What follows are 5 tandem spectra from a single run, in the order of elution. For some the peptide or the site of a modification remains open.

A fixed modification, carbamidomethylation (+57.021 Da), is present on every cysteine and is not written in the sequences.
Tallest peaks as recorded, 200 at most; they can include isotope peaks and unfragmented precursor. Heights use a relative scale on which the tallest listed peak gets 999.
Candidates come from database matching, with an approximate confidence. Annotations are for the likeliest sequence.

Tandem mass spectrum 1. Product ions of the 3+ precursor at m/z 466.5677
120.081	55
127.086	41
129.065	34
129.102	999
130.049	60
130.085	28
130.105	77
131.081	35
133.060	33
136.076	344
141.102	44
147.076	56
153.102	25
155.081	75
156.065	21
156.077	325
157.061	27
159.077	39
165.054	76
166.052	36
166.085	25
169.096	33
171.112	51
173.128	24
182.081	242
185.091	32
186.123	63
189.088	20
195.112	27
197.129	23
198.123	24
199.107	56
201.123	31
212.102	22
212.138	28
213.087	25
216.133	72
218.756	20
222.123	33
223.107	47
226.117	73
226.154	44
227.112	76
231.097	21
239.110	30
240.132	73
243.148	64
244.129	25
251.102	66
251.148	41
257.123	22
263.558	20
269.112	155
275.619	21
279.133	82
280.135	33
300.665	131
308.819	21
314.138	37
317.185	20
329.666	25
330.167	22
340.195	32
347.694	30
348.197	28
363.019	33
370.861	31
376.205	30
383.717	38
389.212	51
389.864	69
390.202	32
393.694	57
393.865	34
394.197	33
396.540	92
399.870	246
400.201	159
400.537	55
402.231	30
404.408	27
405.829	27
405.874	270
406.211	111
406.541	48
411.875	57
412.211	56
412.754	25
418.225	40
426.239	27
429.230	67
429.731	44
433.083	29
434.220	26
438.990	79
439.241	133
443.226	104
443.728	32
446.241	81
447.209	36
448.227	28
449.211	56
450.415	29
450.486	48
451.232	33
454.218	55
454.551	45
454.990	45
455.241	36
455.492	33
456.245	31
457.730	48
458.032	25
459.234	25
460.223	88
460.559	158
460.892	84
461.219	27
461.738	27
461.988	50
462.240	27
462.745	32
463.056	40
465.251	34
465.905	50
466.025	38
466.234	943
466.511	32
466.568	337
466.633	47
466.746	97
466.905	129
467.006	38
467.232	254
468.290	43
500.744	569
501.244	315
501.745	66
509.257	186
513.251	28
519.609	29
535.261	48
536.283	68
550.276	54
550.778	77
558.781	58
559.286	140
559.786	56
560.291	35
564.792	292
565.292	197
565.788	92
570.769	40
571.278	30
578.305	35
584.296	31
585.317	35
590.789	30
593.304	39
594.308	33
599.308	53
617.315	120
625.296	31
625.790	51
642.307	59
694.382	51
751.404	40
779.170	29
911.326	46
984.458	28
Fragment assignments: none
Proposed peptide: no peptide assigned

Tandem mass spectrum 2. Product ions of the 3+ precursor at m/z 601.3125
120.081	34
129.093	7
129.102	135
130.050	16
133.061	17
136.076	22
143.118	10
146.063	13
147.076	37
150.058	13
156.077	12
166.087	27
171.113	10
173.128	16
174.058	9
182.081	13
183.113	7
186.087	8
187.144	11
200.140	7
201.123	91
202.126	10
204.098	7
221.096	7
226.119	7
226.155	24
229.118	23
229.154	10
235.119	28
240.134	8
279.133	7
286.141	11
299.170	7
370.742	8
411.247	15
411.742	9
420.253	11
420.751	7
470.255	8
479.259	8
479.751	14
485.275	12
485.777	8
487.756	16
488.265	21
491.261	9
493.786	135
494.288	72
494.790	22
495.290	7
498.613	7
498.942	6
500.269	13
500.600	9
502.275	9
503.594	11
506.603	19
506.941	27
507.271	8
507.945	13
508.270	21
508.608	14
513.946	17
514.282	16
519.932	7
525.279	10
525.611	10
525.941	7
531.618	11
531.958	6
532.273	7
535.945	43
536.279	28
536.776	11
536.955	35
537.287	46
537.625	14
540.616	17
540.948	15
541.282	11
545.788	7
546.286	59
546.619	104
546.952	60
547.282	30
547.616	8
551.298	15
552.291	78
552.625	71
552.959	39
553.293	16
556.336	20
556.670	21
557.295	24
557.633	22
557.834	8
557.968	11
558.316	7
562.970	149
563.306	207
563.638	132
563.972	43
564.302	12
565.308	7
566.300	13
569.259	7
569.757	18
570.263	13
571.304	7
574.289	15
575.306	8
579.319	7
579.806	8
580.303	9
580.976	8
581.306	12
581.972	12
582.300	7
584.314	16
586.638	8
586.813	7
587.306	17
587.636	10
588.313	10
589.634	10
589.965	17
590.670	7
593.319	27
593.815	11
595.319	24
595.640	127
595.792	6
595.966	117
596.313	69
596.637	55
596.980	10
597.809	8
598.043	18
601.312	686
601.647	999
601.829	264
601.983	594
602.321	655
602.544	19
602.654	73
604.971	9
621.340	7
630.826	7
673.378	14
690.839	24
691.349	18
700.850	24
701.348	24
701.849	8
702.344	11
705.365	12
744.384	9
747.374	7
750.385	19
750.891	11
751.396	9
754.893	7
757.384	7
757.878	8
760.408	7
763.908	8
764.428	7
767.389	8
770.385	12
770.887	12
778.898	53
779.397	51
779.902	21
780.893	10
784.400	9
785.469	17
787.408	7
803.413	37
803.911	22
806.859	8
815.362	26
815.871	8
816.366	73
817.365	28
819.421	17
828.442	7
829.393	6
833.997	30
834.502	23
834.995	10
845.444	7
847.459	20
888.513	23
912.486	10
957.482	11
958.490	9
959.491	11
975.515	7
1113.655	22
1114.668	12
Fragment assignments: 166.087 = y1 | 488.265 = y4 | 493.786 = y8++ | 551.298 = y9++ | 787.408 = y13++ | 525.279 = y13+++ | 562.970 = y14+++ | 229.118 = b2 | 286.141 = b3 | 701.348 = b6 | 816.366 = b7 | 750.385 = b13++ | 485.275 = y8-NH3++ | 700.850 = y11-NH3++ | 778.898 = y13-NH3++ | 201.123 = a2 | 595.319 = precursor-H2O+++ | 595.640 = precursor-NH3+++ | 601.312 = precursor+++ | 120.081 = immonium F | 202.126 = a2 isotope | 485.777 = y8-NH3++ isotope | 494.288 = y8++ isotope | 494.790 = y8++ 2nd isotope | 495.290 = y8++ 3rd isotope | 525.611 = y13+++ isotope | 525.941 = y13+++ 2nd isotope | 563.306 = y14+++ isotope | 563.638 = y14+++ 2nd isotope | 563.972 = y14+++ 3rd isotope | 601.647 = precursor+++ isotope | 601.983 = precursor+++ 2nd isotope | 602.321 = precursor+++ 3rd isotope | 750.891 = b13++ isotope | 751.396 = b13++ 2nd isotope | 779.397 = y13-NH3++ isotope | 779.902 = y13-NH3++ 2nd isotope | 817.365 = b7 isotope
Proposed peptide: DLGVCRDSVRRKGHF - 0.85; alternatively other - 0.15
Molecular formula: C75H124N28O22S
From protein: E3 ubiquitin-protein ligase TRIM21 (TRIM21, P19474)
Location: 355-369
Protein's organism: Homo sapiens
Residues whose order the peaks leave open: V4-R6, S8-R11, K12-G13

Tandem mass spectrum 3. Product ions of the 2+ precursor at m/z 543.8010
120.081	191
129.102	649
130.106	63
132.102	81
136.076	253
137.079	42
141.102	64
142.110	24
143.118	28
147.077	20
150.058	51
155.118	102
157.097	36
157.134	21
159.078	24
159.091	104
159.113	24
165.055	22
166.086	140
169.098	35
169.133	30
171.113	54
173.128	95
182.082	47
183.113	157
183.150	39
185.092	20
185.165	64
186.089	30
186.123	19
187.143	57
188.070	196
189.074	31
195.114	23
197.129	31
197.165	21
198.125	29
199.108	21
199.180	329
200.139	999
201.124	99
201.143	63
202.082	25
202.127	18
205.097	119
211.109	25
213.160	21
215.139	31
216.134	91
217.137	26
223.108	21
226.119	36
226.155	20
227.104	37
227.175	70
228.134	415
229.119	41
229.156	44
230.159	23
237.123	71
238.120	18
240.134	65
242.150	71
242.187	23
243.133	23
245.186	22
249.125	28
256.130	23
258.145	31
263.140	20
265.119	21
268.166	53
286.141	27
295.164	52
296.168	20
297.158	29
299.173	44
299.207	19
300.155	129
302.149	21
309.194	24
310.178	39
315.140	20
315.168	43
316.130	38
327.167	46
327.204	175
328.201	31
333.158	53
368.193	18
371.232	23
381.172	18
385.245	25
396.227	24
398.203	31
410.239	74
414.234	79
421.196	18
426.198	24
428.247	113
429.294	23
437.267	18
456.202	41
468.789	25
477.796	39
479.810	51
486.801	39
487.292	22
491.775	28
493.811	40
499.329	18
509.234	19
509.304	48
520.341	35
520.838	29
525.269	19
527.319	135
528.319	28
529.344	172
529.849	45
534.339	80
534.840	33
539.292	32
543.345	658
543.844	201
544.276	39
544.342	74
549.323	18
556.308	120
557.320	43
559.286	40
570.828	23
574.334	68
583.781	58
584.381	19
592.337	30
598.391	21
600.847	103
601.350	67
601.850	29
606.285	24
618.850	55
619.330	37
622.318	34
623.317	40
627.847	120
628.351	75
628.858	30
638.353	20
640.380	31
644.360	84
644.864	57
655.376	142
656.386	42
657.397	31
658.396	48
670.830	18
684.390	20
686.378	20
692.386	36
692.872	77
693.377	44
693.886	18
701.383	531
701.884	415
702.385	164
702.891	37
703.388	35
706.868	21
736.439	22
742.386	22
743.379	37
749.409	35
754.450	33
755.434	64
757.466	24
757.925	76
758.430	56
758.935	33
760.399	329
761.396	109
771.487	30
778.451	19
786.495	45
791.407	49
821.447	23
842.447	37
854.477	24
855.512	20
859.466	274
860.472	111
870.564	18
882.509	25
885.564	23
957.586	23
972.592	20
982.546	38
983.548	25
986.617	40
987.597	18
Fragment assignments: 205.097 = y1 | 333.158 = y2 | 574.334 = y4 | 760.399 = y6 | 859.466 = y7 | 228.134 = b2 | 327.204 = b3 | 754.450 = b7 | 882.509 = b8 | 316.130 = y2-NH3 | 742.386 = y6-H2O | 743.379 = y6-NH3 | 842.447 = y7-NH3 | 211.109 = b2-NH3 | 309.194 = b3-H2O | 310.178 = b3-NH3 | 736.439 = b7-H2O | 200.139 = a2 | 299.207 = a3 | 286.141 = internal-VGE | 297.158 = internal-GEK-H2O | 315.168 = internal-GEK | 371.232 = internal-EKL | 414.234 = internal-VGEK | 159.091 = immonium W | 201.143 = a2 isotope | 761.396 = y6 isotope | 860.472 = y7 isotope
Proposed peptide: NLVGEKLQW - 0.80; alternatively other - 0.20

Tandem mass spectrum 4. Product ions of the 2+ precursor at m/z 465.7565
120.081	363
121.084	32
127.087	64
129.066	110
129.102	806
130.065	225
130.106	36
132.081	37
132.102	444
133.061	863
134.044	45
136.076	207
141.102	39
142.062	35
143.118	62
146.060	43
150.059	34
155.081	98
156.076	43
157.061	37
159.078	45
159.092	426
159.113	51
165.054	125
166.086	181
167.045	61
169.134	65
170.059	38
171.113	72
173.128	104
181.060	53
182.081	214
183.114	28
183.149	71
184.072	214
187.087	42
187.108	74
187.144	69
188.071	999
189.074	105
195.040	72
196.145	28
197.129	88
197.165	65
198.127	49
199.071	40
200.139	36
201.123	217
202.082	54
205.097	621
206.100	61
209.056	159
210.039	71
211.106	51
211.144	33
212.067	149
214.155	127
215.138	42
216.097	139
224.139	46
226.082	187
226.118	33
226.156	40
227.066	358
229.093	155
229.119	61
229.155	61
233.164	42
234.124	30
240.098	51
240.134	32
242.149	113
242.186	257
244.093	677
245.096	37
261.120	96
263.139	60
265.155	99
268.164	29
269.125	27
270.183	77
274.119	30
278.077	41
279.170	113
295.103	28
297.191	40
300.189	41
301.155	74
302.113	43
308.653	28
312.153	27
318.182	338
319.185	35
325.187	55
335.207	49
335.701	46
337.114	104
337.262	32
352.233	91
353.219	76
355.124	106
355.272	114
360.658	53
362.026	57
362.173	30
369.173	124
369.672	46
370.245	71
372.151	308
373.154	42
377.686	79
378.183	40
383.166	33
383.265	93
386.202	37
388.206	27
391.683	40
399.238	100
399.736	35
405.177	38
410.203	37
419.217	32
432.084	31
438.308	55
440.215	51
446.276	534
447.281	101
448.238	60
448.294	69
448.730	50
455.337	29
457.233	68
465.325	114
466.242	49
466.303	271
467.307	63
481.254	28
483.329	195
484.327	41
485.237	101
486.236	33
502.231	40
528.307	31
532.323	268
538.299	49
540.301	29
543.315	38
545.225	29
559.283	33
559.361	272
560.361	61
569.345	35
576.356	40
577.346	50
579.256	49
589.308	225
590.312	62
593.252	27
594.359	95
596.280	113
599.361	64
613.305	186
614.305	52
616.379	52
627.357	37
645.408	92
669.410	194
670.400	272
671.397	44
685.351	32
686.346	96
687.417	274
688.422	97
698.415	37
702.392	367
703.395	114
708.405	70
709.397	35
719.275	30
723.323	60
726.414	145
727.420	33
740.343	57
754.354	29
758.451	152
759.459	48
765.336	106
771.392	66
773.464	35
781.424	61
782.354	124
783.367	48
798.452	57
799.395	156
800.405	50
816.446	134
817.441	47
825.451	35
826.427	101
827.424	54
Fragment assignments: 205.097 = y1 | 318.182 = y2 | 446.276 = y3 | 559.361 = y4 | 687.417 = y5 | 244.093 = b2 | 372.151 = b3 | 485.237 = b4 | 726.414 = b6 | 187.087 = y1-H2O | 335.701 = y5-NH3++ | 798.452 = y6-NH3 | 226.082 = b2-H2O | 227.066 = b2-NH3 | 355.124 = b3-NH3 | 708.405 = b6-H2O | 216.097 = a2 | 698.415 = a6 | 355.272 = internal-IKL | 370.245 = internal-QIK | 483.329 = internal-QIKL | 159.092 = immonium W | 206.100 = y1 isotope | 245.096 = b2 isotope | 319.185 = y2 isotope | 373.154 = b3 isotope | 447.281 = y3 isotope | 486.236 = b4 isotope | 560.361 = y4 isotope | 688.422 = y5 isotope | 727.420 = b6 isotope
Proposed peptide: DQQIKLW - 0.95
Molecular formula: C43H67N11O12
From protein: Histone RNA hairpin-binding protein (SLBP, Q14493)
Location: 184-190
Protein's organism: Homo sapiens
Residues whose order the peaks leave open: D1-Q2

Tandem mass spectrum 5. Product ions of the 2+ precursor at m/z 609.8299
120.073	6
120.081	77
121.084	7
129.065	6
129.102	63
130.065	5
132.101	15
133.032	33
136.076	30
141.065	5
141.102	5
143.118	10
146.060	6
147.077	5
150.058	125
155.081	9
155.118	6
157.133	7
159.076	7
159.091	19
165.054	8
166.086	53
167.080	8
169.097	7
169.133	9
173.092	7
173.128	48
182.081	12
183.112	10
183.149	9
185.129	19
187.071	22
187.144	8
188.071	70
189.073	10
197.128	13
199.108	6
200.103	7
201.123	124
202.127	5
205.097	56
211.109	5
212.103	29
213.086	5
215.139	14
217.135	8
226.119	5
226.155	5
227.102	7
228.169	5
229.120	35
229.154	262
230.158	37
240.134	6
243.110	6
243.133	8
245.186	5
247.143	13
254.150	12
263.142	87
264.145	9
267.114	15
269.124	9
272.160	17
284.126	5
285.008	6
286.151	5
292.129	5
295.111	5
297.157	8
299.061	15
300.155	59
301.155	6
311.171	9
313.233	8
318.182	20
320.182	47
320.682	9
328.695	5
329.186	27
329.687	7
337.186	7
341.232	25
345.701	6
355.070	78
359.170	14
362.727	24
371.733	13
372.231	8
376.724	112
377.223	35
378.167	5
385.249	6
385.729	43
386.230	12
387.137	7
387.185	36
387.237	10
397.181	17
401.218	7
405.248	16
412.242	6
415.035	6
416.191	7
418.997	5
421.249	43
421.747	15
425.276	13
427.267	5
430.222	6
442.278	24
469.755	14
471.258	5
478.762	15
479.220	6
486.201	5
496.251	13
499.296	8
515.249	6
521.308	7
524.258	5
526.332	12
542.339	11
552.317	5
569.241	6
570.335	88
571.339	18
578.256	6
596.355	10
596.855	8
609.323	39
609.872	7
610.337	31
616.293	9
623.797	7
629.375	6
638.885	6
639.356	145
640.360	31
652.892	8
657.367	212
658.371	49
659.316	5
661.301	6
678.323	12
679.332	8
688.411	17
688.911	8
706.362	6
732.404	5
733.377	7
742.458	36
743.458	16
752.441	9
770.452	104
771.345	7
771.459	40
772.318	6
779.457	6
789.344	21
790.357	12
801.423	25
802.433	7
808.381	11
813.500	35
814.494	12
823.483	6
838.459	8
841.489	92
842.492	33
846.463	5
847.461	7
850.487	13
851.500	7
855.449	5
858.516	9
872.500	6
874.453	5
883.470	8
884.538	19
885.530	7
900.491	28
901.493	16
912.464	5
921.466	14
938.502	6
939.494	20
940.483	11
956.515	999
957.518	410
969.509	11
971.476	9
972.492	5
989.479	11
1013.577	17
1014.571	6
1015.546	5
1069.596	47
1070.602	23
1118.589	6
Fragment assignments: none
Proposed peptide: unknown

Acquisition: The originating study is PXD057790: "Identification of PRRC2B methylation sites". Source organism: Homo sapiens. Anti-HA immunoprecipitation from HEK 293T cells; S-trap digestion with chymotrypsin, reduction and alkylation, Oasis HLB cleanup; nanoAcquity nanoLC on Q Exactive Plus, DDA Top10; Proteome Discoverer search for arginine methylation. Conditions of this sample: strain: HEK 293T; extract: chymotrypsin digest. Proteins were proteolysed with chymotrypsin. Note that fragmentation was by HCD.